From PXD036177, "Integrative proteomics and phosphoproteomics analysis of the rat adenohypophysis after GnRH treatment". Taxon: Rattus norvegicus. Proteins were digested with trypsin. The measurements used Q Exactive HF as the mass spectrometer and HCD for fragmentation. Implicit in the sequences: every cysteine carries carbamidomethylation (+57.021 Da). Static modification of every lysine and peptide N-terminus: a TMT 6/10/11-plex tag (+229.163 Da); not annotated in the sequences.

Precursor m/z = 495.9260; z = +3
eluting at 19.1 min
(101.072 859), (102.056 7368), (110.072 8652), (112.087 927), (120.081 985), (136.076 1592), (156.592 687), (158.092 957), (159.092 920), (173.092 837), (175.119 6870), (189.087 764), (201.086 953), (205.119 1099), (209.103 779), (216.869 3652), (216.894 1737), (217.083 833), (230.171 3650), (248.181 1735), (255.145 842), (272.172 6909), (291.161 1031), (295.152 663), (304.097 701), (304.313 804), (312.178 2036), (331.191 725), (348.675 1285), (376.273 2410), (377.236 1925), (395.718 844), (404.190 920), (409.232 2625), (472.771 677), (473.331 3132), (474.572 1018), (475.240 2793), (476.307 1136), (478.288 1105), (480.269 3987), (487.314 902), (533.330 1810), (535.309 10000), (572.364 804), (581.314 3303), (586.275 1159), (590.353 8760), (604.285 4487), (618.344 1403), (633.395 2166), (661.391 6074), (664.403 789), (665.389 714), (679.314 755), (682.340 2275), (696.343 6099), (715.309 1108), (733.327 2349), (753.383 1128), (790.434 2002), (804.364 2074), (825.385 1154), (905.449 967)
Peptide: FVGGAEN[+0.9840]TAHPR (confidence 99%)
Modifications: deamidation on N7 | Elemental formula: C62[13C]4H101N18[15N]O20 | Error: -0.9 ppm | Explained intensity: 61% | Species: Rattus norvegicus | Order taken from the database: none
Labelled peaks:
- b4, 590.35
- H immonium, 110.07
- E immonium, 102.06
- y2, 272.17
- y1, 175.12
- y6, 696.34
- b5, 661.39
- y4, 480.27
- whole tag, 230.17
- y5, 581.31
- y3, 409.23
- a5, 633.40
- b6, 790.43
- b1, 377.24
- b3, 533.33
- y6^2, 348.68
- y7, 825.39
- b2, 476.31
- y3^2, 205.12
- y5^2, 291.16
- F immonium, 120.08
- b7, 905.45
- y1-NH3, 158.09
- int AE, 201.09
- R-NH3 immonium, 112.09
- y7-H2O^2, 404.19
- y2-NH3, 255.15
- int TA, 173.09
- int N[+0.9840]T, 217.08
- int AH, 209.10
- int N[+0.9840]T-CO, 189.09
- y6-NH3, 679.31